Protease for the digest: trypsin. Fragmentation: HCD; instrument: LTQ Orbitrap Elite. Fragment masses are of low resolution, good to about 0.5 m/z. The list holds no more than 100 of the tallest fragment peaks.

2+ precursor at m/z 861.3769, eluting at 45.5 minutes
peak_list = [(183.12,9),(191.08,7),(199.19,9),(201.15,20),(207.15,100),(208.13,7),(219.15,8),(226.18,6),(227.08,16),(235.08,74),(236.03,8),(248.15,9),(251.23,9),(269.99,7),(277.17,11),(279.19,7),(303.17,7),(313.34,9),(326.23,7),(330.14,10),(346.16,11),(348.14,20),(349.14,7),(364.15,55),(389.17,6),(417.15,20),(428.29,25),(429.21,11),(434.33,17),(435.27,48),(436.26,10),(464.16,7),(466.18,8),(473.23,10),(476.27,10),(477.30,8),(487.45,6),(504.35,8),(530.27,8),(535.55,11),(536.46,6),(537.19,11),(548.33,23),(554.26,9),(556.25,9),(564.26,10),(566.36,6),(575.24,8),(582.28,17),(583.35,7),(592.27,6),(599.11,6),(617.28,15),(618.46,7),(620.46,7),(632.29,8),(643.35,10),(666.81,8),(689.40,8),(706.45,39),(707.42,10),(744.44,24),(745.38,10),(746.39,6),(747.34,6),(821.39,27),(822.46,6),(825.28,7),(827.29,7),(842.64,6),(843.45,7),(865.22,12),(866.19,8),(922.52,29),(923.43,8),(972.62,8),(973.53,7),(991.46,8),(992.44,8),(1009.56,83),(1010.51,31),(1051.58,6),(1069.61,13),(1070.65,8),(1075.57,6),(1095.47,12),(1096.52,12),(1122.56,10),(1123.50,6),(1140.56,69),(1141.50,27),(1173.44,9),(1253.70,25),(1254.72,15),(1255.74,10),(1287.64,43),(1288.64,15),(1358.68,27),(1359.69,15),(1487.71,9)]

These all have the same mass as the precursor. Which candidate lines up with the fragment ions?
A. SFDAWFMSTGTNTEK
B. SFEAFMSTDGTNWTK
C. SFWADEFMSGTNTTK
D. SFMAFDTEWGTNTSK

B fits best. The matched b and y ions number 5 for A, 16 for B, 6 for C and 5 for D.

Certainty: firm
Peak identities: 248.15 = y2+ +TK, 434.33 = y3+ +W, 548.33 = y4+ +N, 706.45 = y6+ +GT, 821.39 = y7+ +D, 922.52 = y8+ +T, 1009.56 = y9+ +S, 1140.56 = y10+ +M, 1287.64 = y11+ +F, 1358.68 = y12+ +A, 1487.71 = y13+ +E, 744.44 = y13++, 235.08 = b2+ +SF, 364.15 = b3+ +E, 435.27 = b4+ +A, 582.28 = b5+ +F, 530.27 = y4-H2O+, 632.29 = y5-NH3+, 689.40 = y6-NH3+, 991.46 = y9-H2O+, 992.44 = y9-NH3+, 1122.56 = y10-H2O+, 346.16 = b3-H2O+, 417.15 = b4-H2O+, 564.26 = b5-H2O+, 207.15 = a2+, 554.26 = a5+, 436.26 = b4+ isotope, 583.35 = b5+ isotope, 707.42 = y6+ isotope, 822.46 = y7+ isotope, 923.43 = y8+ isotope, 1010.51 = y9+ isotope, 1141.50 = y10+ isotope, 1359.69 = y12+ isotope